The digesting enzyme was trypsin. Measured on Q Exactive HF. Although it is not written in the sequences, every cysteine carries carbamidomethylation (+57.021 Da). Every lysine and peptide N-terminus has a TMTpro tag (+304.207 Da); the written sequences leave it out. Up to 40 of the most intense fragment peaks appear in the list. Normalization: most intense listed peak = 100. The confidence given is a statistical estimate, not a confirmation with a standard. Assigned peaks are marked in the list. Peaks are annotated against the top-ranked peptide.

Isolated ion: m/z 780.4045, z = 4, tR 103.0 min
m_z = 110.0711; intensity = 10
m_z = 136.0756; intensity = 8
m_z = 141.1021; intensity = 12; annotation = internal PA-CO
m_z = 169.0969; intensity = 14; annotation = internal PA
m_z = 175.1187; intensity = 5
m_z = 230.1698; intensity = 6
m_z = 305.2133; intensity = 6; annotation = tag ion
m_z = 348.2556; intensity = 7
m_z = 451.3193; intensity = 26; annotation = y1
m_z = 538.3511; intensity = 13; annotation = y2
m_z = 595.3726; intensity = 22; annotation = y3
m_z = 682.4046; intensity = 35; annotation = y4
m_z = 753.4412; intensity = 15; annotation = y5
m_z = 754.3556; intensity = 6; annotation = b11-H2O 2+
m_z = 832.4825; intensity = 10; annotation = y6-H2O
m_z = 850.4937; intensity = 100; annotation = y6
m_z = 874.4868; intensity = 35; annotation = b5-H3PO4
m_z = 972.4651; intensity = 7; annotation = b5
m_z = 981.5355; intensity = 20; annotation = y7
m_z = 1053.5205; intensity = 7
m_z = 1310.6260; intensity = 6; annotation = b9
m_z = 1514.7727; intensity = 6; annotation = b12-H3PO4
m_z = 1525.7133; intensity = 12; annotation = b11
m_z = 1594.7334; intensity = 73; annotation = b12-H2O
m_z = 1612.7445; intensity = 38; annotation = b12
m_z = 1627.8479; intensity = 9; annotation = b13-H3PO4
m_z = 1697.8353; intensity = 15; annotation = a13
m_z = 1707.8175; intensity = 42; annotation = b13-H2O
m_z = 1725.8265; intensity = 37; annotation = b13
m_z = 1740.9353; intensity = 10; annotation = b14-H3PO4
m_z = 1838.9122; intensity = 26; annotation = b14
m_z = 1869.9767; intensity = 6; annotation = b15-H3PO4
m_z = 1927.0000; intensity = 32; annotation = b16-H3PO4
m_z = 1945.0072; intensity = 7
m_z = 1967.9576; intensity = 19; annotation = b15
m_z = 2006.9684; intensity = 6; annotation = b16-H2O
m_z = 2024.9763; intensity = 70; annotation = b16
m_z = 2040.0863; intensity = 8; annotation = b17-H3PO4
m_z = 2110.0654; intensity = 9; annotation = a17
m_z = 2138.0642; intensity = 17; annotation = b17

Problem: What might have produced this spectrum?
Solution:
* CLARS[Phospho]PPSGSQSLLEGIMPASGSK (high, 98%)

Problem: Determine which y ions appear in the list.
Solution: y1, y2, y3, y4, y5, y6 and y7.

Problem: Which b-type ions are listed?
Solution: b5, b9, b11, b12, b13, b14, b15, b16 and b17.

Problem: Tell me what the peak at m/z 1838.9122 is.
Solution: Identity of m/z 1838.9122: b14 - the first 14 residues (CLARSPPSGSQSLL), charge 1+.

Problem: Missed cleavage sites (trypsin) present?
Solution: Missed cleavage count: 1; located after R4.